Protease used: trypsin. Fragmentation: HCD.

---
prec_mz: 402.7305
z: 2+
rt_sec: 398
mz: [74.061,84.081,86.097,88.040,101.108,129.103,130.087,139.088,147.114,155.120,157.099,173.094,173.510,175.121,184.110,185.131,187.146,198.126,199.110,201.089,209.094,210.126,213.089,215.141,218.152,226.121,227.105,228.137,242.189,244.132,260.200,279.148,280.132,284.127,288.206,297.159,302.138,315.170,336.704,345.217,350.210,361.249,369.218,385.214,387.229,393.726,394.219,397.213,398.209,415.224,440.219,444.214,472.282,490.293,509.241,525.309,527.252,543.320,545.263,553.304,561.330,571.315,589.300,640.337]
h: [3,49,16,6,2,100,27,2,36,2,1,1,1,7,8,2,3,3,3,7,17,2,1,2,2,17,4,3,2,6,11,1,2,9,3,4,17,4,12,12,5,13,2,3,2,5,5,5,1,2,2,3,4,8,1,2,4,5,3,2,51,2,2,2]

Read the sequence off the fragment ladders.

Precursor neutral mass is 803.446 Da (m/z 402.7305, charge state 2+).

We read the y series from the C-terminus, starting from water plus a proton (19.018):
y1 147.114: +128.096 = K
y2 260.200: +113.086 = L/I
y3 361.249: +101.049 = T
y4 490.293: +129.044 = E
y5 561.330: +71.037 = A
Remainder from the last y ion to MH+: 243.12 = perhaps D + K, or R + S (order unknown)

Take a proton (1.007) as the start and read the b series from the N-terminus:
b2 244.132: +243.125 = perhaps D + K, or R + S (order unknown)
b3 315.170: +71.038 = A
b4 444.214: +129.044 = E
b5 545.263: +101.049 = T
From the final b ion to the full peptide (MH+, water subtracted): 241.18 = perhaps K + L/I (order unknown)

From these steps alone: {243.125}AETLK. Leu and Ile weigh the same, so both are written L.

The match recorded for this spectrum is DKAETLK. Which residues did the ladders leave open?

The gap of 243.125 is DK, calculated 243.122.
Peptide mass: 803.439 Da (calculated).

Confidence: confident, 99%
Peak annotations: 129.10 y1-H2O, 561.33 y5, 84.08 K-NH3 immonium, 147.11 y1, 130.09 y1-NH3, 302.14 internal AET, 226.12 b2-H2O, 86.10 L/I immonium, 361.25 y3, 336.70 y6-NH3²⁺, 345.22 y6²⁺, 260.20 y2, 284.13 internal AET-H2O, 490.29 y4, 201.09 internal AE, 88.04 a1, 244.13 b2, 394.22 precursor-NH3²⁺, 393.73 precursor-H2O²⁺, 543.32 y5-H2O, 297.16 b3-H2O, 472.28 y4-H2O, 227.11 b2-NH3, 527.25 b5-H2O, 315.17 b3, 545.26 b5, 187.15 internal TL-CO, 74.06 T immonium, 444.21 b4, 415.22 internal AETL, 242.19 y2-H2O, 215.14 internal TL, 101.11 K immonium, 640.34 b6-H2O, 173.09 internal AE-CO